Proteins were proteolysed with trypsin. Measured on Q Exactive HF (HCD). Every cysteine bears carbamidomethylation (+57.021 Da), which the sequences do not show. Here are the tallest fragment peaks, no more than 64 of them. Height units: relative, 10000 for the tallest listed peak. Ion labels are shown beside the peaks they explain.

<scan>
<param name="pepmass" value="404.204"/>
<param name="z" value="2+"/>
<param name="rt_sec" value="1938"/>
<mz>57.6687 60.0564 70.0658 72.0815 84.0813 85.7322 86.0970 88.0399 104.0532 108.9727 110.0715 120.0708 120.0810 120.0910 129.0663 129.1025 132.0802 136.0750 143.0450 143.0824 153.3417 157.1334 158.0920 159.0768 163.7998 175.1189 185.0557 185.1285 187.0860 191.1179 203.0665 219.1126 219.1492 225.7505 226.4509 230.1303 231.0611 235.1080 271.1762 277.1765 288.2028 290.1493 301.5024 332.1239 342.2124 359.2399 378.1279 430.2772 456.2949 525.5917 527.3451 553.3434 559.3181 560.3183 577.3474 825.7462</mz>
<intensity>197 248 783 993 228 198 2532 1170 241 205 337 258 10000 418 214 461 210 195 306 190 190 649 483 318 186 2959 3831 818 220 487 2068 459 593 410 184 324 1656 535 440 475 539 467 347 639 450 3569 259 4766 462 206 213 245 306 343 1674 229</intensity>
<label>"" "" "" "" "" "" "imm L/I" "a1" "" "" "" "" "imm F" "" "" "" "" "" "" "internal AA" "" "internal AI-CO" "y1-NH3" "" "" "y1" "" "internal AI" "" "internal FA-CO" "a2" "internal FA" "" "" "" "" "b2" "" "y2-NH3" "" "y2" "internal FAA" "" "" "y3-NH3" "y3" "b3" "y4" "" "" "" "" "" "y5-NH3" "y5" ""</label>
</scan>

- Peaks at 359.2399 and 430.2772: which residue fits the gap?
  The gap amounts to 71.0373; the matching residue is alanine (A) at residue mass 71.0371.

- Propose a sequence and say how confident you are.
  DDFAAIR [0.99]

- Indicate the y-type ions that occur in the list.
  y1, y2, y3, y4 and y5.